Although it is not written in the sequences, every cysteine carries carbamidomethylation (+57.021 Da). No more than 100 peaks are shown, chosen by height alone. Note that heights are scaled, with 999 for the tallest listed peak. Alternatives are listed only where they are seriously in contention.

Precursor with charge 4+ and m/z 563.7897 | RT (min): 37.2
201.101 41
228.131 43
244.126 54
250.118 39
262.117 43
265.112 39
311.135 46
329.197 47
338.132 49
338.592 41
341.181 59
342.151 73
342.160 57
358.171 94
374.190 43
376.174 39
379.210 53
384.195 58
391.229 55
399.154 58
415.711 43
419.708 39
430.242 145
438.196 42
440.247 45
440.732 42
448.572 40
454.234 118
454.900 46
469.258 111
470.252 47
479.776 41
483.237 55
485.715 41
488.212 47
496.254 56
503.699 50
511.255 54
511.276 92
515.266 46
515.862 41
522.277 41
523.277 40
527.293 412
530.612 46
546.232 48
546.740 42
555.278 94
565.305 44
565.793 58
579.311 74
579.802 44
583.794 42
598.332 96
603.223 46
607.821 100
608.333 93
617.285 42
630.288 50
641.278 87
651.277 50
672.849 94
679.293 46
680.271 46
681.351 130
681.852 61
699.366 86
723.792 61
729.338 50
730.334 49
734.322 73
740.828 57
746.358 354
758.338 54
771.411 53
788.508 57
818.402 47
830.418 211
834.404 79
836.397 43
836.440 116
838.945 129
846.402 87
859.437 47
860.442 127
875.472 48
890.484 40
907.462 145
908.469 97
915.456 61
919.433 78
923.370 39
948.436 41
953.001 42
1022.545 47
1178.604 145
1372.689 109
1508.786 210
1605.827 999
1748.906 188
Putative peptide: FNSGVAAPFFGHLAHTAPGPTR
Chance of being right: 99%
Alternative assignments: none
Mods: none
Molecular formula: C104H150N30O27
Bond coverage: 13 of 21
Source protein: Lipid A biosynthesis lauroyl acyltransferase (CCNA_02333, A0A0H3C8T4)
Species: Caulobacter vibrioides
Neutral mass: 2251.130 Da
Fragment ions:
- y4, 430.242
- y5, 527.293
- y6, 598.332
- y7, 699.366
- y8, 836.440
- y9, 907.462
- y9²⁺, 454.234
- y11²⁺, 579.311
- y12²⁺, 607.821
- y13²⁺, 681.351
- y14, 1508.786
- y15, 1605.827
- y16²⁺, 838.945
- b2, 262.117
- y7-H2O²⁺, 341.181
- y13-NH3²⁺, 672.849
- y16-NH3²⁺, 830.418
- y18-NH3²⁺, 915.456
- b5-NH3, 488.212
- b7-NH3, 630.288
- internal NSGV, 358.171
- internal GHLA, 379.210
- y13²⁺ isotope, 681.852
- y9 isotope, 908.469

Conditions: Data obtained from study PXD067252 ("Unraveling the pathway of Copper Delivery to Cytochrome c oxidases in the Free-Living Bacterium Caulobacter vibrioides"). Taxon: Caulobacter vibrioides NA1000. The sample: strain: NA1000; material: whole cells. enzyme=trypsin. These spectra were measured on timsTOF Pro.